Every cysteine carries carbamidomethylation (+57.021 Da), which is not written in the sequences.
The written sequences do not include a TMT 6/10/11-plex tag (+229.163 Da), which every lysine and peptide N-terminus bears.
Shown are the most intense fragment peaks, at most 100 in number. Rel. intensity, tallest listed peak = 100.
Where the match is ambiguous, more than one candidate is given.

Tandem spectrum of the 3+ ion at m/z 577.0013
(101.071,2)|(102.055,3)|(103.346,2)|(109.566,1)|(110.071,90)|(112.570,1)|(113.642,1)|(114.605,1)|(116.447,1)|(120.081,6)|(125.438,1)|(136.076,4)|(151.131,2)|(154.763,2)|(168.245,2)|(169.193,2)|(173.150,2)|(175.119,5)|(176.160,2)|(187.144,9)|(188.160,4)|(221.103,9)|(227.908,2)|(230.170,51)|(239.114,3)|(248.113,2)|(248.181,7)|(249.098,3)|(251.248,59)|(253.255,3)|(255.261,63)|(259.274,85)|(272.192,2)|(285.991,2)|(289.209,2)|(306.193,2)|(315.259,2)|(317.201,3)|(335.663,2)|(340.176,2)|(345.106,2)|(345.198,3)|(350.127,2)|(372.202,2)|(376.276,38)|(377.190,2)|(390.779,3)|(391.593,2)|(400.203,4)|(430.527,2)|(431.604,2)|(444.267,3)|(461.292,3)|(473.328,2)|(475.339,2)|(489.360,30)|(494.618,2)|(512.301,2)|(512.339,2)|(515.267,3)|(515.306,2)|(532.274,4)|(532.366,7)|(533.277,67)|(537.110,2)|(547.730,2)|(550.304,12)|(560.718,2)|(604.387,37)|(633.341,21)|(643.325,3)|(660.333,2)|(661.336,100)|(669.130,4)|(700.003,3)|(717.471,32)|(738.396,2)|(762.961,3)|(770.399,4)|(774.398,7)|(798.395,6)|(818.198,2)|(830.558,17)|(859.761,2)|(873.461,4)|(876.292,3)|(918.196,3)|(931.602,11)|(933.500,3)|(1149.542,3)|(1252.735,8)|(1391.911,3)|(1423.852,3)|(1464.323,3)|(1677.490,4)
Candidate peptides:
1. STDQHTIIDIK	secure
Modifications: only the fixed ones
Calculated mass: 1727.9823 Da
Precursor mass error: -0.2 ppm
Order taken from the database: T2-D3
Ion assignments:
b4	661.336
immonium H	110.071
b3	533.277
whole tag	230.170
y1	376.276
y3	604.387
y4	717.471
y2	489.360
a4	633.341
y5	830.558
y6	931.602
HT-H2O internal	221.103
b5	798.395
a5	770.399
b3-H2O	515.267
b1	317.201
HT internal	239.114
b4-H2O	643.325
a1	289.209
immonium Q	101.071

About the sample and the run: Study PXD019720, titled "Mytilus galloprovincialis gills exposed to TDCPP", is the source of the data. organism=Mytilus galloprovincialis. Digestion of the proteins employed trypsin. Spectrometer: LTQ Orbitrap Elite.